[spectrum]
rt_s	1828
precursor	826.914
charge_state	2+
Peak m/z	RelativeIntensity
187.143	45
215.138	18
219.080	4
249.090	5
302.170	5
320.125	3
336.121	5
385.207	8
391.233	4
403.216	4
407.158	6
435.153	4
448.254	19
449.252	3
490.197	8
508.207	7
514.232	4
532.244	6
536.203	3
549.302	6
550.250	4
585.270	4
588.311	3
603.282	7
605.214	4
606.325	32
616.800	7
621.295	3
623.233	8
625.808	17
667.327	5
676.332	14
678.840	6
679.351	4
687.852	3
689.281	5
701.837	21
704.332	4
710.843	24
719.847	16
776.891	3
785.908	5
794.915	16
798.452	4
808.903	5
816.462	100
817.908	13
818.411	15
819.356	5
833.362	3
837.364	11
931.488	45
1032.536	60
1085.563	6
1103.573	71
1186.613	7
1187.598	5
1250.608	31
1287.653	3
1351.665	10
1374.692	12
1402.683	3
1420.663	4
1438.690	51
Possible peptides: no reliable match
Precursor neutral mass: 1651.813 Da

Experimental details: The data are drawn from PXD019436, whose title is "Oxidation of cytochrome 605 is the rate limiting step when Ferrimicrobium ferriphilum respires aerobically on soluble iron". Sample source (organism): Ferrimicrobium acidiphilum DSM 19497. Sample details: strain: DSM 19497; material: cells. enzyme=trypsin. Acquired on Orbitrap Fusion with HCD.